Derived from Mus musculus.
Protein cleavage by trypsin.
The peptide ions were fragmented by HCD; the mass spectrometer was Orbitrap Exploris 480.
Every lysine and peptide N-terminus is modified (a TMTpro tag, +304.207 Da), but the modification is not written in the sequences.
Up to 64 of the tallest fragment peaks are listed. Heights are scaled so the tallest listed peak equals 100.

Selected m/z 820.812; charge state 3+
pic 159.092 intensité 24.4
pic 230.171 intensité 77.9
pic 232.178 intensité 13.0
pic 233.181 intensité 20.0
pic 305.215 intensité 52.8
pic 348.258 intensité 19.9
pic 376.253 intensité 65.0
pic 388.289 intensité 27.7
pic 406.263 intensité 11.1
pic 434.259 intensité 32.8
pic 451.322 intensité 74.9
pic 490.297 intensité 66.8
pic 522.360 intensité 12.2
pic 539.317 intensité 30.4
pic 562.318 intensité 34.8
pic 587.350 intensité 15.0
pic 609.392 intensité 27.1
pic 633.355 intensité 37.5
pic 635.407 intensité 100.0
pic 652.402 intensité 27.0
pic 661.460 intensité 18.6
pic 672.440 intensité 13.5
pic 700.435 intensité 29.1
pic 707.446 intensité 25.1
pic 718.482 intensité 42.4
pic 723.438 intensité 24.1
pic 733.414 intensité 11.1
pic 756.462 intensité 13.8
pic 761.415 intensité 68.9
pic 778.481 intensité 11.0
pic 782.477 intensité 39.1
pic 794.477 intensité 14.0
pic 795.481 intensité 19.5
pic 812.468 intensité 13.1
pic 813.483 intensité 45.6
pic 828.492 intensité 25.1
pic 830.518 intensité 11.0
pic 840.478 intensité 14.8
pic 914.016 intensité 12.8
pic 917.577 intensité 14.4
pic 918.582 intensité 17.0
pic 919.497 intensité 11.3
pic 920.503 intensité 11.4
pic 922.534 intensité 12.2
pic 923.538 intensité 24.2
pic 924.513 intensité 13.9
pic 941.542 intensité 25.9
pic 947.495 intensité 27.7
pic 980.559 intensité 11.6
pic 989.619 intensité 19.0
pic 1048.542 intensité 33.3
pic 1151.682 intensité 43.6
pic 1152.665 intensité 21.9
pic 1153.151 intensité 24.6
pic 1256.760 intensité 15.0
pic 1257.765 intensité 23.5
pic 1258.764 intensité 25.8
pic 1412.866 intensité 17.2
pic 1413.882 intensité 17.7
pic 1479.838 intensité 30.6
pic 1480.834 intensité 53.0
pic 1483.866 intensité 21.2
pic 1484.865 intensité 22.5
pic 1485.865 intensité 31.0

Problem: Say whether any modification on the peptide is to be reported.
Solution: No reportable modification.

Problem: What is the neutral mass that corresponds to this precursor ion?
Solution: Multiplying (m/z − 1.00728) by 3 gives a neutral mass of 2459.414 Da.

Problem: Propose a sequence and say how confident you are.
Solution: EQAQWTPTKFPSK
Est. probability: 99%

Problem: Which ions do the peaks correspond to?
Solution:
  635.407 y3
  451.322 y1
  761.415 b4
  305.215 cleaved tag
  782.477 y4
  633.355 b3
  562.318 b2
  1048.542 b6
  434.259 b1
  947.495 b5
  941.542 y11-NH3++
  159.092 imm W
  920.503 a5 iso1
  919.497 a5
  406.263 a1
  778.481 int. PTKF
Apparently also in the isolation window: ANPIQGFSAK (2+), giving b2 490.297, y2 522.360, b3 587.350, y3 609.392, b4 700.435, y4 756.462, y5 813.483, b5 828.492, y8 1151.682